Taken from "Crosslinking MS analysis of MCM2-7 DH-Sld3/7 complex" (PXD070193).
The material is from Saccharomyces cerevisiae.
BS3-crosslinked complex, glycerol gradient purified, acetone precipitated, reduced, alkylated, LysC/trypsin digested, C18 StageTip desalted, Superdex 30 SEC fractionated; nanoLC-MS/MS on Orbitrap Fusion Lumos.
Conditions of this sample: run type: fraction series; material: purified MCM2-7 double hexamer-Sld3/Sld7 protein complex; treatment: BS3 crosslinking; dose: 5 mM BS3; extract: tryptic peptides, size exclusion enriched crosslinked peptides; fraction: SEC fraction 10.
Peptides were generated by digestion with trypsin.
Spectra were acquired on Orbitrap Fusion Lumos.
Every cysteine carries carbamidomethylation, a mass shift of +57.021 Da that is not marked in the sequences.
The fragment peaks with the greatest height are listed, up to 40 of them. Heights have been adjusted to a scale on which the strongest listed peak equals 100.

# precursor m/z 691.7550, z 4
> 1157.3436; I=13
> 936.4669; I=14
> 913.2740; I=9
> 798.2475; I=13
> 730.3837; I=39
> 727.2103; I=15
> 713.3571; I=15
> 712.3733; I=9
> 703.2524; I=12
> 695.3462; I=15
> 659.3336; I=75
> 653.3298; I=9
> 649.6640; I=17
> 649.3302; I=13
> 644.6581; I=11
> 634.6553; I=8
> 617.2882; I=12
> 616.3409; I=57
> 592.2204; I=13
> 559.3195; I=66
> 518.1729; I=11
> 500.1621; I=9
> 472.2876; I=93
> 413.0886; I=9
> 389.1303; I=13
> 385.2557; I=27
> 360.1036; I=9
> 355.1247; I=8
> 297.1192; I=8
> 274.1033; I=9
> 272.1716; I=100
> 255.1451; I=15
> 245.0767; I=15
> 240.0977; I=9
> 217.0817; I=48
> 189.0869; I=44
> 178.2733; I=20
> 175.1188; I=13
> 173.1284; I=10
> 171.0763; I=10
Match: SEGDEGQADEDEQQDDDM(+15.99)NGSSLPR and an aluminium ion in place of three protons (+23.958 Da), position not fixed by the fragments (high)
Species: Saccharomyces cerevisiae
Peak annotations:
> 1157.3436; I=13 [b_11]
> 936.4669; I=14 [?]
> 913.2740; I=9 [b_9]
> 798.2475; I=13 [b_8]
> 730.3837; I=39 [y_7]
> 727.2103; I=15 [b_7]
> 713.3571; I=15 [y_7-NH3]
> 712.3733; I=9 [y_7-H2O]
> 703.2524; I=12 [?]
> 695.3462; I=15 [?]
> 659.3336; I=75 [?]
> 653.3298; I=9 [?]
> 649.6640; I=17 [?]
> 649.3302; I=13 [?]
> 644.6581; I=11 [?]
> 634.6553; I=8 [?]
> 617.2882; I=12 [?]
> 616.3409; I=57 [y_6]
> 592.2204; I=13 [?]
> 559.3195; I=66 [y_5]
> 518.1729; I=11 [?]
> 500.1621; I=9 [?]
> 472.2876; I=93 [y_4]
> 413.0886; I=9 [?]
> 389.1303; I=13 [b_4]
> 385.2557; I=27 [y_3]
> 360.1036; I=9 [int. DED]
> 355.1247; I=8 [?]
> 297.1192; I=8 [?]
> 274.1033; I=9 [b_3]
> 272.1716; I=100 [y_2]
> 255.1451; I=15 [y_2-NH3]
> 245.0767; I=15 [int. DE]
> 240.0977; I=9 [?]
> 217.0817; I=48 [b_2]
> 189.0869; I=44 [a_2]
> 178.2733; I=20 [?]
> 175.1188; I=13 [y_1]
> 173.1284; I=10 [?]
> 171.0763; I=10 [?]